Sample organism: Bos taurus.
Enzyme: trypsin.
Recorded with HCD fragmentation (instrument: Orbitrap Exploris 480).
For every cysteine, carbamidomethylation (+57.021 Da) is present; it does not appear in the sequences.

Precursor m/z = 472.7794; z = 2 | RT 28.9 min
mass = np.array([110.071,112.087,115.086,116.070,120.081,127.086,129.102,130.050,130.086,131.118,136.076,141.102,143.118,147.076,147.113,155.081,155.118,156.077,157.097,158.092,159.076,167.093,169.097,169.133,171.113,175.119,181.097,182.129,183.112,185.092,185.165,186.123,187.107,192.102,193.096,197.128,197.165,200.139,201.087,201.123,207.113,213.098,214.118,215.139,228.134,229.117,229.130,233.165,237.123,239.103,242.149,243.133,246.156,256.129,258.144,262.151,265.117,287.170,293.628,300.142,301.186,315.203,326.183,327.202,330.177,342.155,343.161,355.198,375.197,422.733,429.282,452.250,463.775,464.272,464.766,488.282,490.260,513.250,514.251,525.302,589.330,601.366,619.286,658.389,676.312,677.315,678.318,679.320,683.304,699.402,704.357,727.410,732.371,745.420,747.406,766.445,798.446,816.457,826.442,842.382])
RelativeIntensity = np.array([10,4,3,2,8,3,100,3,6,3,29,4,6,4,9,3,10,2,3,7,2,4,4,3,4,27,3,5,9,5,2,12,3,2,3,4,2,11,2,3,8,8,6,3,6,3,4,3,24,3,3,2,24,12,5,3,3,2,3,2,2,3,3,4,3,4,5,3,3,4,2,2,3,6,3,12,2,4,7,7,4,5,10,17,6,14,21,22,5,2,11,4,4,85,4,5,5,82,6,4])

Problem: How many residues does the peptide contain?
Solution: It contains 9 residues.

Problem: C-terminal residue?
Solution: Arginine, i.e. R.

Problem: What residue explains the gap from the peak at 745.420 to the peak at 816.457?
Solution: The two peaks differ by 71.037; this matches alanine (A), residue mass 71.037.

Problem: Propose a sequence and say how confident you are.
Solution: KASGILEAR - 99%

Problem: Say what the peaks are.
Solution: y1 = 175.119, y2 = 246.156, y3 = 375.197, y4 = 488.282, y5 = 601.366, y5++ = 301.186, y6 = 658.389, y7 = 745.420, y8 = 816.457, b2 = 200.139, b3 = 287.170, b7 = 699.402, y1-NH3 = 158.092, y2-NH3 = 229.130, y7-H2O = 727.410, y8-H2O = 798.446, b2-H2O = 182.129, b2-NH3 = 183.112, b4-H2O = 326.183, precursor-H2O++ = 463.775, internal SGI = 258.144, imm R-NH3 = 112.087